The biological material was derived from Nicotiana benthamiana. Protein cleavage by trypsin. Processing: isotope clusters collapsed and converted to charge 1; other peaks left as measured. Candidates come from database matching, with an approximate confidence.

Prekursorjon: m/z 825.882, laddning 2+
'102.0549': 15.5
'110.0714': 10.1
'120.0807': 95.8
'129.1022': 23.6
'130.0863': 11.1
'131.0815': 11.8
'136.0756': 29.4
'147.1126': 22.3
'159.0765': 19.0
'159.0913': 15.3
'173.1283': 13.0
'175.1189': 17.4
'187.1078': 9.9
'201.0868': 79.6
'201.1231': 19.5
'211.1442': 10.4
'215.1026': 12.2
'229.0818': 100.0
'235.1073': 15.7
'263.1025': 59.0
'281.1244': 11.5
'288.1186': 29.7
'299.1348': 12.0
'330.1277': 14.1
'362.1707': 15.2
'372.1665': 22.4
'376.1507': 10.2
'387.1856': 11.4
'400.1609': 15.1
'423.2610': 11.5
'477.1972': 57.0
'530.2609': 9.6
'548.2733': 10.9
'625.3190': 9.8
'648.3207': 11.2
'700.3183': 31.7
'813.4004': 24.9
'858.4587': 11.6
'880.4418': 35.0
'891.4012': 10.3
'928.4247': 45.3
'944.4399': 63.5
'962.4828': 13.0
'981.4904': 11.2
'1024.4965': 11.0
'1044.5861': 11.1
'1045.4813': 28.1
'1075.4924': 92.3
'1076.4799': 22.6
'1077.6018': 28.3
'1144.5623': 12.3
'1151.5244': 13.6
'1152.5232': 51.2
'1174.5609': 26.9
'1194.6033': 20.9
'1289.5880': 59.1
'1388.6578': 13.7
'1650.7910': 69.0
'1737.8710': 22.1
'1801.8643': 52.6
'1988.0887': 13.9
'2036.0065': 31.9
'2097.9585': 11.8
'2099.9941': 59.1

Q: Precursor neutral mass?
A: Take the m/z, subtract 1.00728, multiply what remains by 2, and you get 1649.749 Da.

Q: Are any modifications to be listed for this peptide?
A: Modifications to report: none.

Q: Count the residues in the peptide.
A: Number of residues: 14.

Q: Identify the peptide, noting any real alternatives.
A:
- FDVDVFDSTSDYLK, 99%

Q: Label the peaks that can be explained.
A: y1 = 147.1126, y3 = 423.2610, y5 = 625.3190, y7 = 813.4004, y8 = 928.4247, y9 = 1075.4924, y10 = 1174.5609, y11 = 1289.5880, y12 = 1388.6578, b2 = 263.1025, b3 = 362.1707, b4 = 477.1972, y1-H2O = 129.1022, y1-NH3 = 130.0863, a2 = 235.1073, internal DVD = 330.1277, immonium F = 120.0807, immonium Y = 136.0756

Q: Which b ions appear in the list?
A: b2, b3 and b4.

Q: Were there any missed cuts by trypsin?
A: No missed sites.

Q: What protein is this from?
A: phosphoglucomutase (alpha-D-glucose-1,6-bisphosphate-dependent) (LOC104221526, A0A1U7W8A7, Nicotiana sylvestris), residues 147 to 160; number of other genes with the same peptide: 2.

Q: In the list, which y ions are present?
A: y1, y3, y5, y7, y8, y9, y10, y11 and y12.